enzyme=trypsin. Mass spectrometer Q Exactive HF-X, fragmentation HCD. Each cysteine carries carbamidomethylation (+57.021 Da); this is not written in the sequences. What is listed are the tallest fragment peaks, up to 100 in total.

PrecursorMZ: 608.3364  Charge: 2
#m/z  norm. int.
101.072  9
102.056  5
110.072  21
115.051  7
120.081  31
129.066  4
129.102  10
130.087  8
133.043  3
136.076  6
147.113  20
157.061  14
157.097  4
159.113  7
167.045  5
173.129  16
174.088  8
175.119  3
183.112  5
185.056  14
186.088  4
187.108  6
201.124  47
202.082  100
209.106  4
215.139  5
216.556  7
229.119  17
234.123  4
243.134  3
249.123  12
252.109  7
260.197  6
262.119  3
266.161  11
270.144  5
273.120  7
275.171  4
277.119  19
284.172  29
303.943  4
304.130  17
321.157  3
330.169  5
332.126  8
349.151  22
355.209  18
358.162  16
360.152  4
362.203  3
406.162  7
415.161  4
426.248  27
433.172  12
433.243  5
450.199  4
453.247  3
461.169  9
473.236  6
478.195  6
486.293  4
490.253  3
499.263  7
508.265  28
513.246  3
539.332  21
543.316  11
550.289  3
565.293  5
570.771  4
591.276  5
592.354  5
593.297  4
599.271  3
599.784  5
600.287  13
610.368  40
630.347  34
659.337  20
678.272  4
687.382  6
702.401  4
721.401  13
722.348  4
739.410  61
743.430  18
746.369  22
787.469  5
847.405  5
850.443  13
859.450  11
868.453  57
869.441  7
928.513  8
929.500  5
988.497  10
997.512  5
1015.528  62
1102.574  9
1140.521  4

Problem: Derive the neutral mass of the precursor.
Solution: The value is 1214.658 Da, the product of (m/z − 1.00728) and 2.

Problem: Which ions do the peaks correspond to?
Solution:
147.113	y_1
260.197	y_2
486.293	y_4
543.316	y_5
630.347	y_6
743.430	y_7
928.513	y_9
1102.574	y_11
201.124	b_2
473.236	b_5
129.102	y_1-H2O
130.087	y_1-NH3
183.112	b_2-H2O
270.144	b_3-H2O
173.129	a_2
273.120	int. SGQ
360.152	int. SSGQ
101.072	imm(Q)
102.056	imm(E)

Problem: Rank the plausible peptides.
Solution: LSSGQISGPEIK [high]
Likely interfering peptide: SNFEEALAAHK (2+), giving b_2 202.082, y_2 284.172, b_3 349.151, y_3 355.209, y_4 426.248, b_4 478.195, y_5 539.332, y_6 610.368, b_6 678.272, y_7 739.410, y_8 868.453, y_9 1015.528